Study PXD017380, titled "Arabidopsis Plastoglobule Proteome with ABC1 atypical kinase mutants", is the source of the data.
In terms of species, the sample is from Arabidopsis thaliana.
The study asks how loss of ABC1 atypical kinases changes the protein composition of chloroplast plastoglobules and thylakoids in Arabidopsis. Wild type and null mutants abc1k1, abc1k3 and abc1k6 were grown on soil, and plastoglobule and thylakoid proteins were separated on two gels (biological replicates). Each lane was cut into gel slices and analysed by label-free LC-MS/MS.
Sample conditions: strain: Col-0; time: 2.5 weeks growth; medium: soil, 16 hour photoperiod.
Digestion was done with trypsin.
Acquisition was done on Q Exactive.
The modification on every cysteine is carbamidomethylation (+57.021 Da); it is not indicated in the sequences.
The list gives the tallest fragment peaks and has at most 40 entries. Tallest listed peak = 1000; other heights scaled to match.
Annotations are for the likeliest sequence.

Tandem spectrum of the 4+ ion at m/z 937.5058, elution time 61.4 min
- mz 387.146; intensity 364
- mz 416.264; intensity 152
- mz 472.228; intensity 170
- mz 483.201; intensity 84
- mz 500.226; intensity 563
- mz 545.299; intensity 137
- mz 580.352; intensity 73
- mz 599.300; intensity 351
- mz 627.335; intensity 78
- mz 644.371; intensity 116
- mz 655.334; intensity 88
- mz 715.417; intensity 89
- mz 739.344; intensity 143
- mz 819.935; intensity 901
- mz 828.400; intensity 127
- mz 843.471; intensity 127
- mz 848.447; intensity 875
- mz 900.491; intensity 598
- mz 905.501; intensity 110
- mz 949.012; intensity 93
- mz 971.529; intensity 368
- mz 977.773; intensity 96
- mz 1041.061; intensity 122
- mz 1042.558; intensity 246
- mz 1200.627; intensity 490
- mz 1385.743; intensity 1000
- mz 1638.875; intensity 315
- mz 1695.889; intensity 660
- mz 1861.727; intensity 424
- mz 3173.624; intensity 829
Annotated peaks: none
Best candidate: unidentified